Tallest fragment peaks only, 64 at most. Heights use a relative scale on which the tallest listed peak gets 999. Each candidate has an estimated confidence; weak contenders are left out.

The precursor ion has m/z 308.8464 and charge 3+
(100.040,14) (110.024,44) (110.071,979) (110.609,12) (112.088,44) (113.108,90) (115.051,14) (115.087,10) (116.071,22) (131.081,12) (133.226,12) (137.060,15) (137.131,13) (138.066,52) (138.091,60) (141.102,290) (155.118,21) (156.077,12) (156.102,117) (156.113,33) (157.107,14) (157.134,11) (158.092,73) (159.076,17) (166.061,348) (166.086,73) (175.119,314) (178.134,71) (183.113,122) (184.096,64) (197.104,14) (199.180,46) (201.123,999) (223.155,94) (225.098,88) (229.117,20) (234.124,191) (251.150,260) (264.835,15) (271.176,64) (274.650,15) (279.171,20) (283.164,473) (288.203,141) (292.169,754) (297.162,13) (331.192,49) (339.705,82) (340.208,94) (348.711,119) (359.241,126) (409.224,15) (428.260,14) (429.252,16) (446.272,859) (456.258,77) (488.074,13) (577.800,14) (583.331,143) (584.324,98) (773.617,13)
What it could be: {"DLIHSALR": "99%"}
Modified residues: none
Formula: C40H69N13O12
Theoretical neutral mass: 923.5189 Da
Share of listed intensity explained: 72%
Neutral mass: 923.517 Da
Residues the ladder does not order: D1-L2
Assignments: 110.071 -> imm(H), 112.088 -> imm(R-NH3), 131.081 -> internal-SA-CO, 157.107 -> y1-H2O, 158.092 -> y1-NH3, 159.076 -> internal-SA, 175.119 -> y1, 197.104 -> internal-HS-CO, 201.123 -> a2, 223.155 -> internal-IH-CO, 225.098 -> internal-HS, 229.117 -> b2, 251.150 -> internal-IH, 271.176 -> y2-NH3, 283.164 -> y5-H2O++, 288.203 -> y2, 292.169 -> y5++, 339.705 -> y6-H2O++, 348.711 -> y6++, 359.241 -> y3, 428.260 -> y4-H2O, 446.272 -> y4, 583.331 -> y5

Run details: The sample derives from Oryza sativa. Sample conditions: material: etiolated seedlings; treatment: ethylene; dose: 10 μL/L; time: 8 h ethylene, 2-day-old seedlings; extract: GFP-Trap immunoprecipitation. Protein digestion was performed with trypsin. Acquisition was done on Q Exactive.